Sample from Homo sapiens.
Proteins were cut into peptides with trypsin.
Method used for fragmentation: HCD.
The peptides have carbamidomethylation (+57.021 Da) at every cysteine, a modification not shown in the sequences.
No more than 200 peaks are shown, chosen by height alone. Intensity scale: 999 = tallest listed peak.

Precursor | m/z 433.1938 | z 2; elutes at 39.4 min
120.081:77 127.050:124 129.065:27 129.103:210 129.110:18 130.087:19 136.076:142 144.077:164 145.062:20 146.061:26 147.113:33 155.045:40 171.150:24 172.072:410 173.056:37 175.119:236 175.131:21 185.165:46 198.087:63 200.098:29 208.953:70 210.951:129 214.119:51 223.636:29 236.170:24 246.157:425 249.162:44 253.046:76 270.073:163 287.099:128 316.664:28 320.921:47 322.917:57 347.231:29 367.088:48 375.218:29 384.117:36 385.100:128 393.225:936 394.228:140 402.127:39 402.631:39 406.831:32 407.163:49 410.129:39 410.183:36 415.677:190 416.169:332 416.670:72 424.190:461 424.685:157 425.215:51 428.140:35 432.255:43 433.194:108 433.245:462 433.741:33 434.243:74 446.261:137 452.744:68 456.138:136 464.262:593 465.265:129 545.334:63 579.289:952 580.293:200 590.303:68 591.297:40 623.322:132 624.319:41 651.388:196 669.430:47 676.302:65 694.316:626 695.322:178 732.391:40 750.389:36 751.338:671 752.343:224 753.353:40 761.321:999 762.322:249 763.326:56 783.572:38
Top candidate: NGDDAFAR 0.99
Calculated mass: 864.3726 Da
Error: +0.5 ppm
Cleavages seen: 7 of 7
Measured neutral mass: 864.373 Da
Residues whose order the peaks leave open: none
Ions assigned: 579.289 (y5); 393.225 (y3); 751.338 (y7); 694.316 (y6); 464.262 (y4); 424.190 (precursor-18^2); 246.157 (y2); 172.072 (b2); 175.119 (y1); 752.343 (y7+i); 580.293 (y5+i); 695.322 (y6+i); 144.077 (a2); 270.073 (b3-17); 424.685 (precursor-17^2); 394.228 (y3+i); 456.138 (b5-17); 465.265 (y4+i); 287.099 (b3); 385.100 (b4-17); 433.194 (precursor^2); 120.081 (imm(F)); 676.302 (y6-18); 753.353 (y7+2i); 155.045 (b2-17); 402.127 (b4); 173.056 (int(GD)); 384.117 (b4-18); 145.062 (int(GD-28))